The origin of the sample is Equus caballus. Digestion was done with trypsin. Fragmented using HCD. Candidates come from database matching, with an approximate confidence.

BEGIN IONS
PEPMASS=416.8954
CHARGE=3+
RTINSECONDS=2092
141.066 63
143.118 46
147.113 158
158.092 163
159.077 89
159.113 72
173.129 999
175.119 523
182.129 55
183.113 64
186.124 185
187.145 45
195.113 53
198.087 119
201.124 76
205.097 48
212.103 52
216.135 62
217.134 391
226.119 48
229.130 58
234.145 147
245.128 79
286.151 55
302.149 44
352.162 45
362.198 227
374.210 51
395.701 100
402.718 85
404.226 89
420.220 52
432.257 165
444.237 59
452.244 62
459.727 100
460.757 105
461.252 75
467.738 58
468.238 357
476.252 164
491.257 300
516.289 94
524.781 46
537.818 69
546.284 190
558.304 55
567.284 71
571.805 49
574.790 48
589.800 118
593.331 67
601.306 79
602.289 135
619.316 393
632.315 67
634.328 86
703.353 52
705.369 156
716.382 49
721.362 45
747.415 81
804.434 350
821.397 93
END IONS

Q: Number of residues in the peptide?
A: 11 residues.

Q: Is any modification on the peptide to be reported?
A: No, nothing to report.

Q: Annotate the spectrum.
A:
m/z 175.119: y1
m/z 404.226: y3
m/z 491.257: y4
m/z 619.316: y5
m/z 747.415: y6
m/z 374.210: y6^2
m/z 804.434: y7
m/z 402.718: y7^2
m/z 476.252: y8^2
m/z 524.781: y9^2
m/z 201.124: b2
m/z 158.092: y1-17
m/z 286.151: y2-17
m/z 601.306: y5-18
m/z 602.289: y5-17
m/z 467.738: y8-17^2
m/z 183.113: b2-18
m/z 173.129: a2
m/z 186.124: int. GK
m/z 205.097: int. FG
m/z 217.134: int. PF-28
m/z 245.128: int. PF
m/z 302.149: int. PFG
m/z 461.252: int. FGKQ
m/z 558.304: int. PFGKQ

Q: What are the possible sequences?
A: SLPFGKQSTQR
Probability: 99%
Lower-ranked matches: none close

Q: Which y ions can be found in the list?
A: y1, y3, y4, y5, y6, y7, y8 and y9.

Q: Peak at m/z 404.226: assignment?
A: The signal at m/z 404.226 is annotated y3: the last 3 residues (TQR), charge 1+.

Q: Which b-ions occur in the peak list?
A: b2.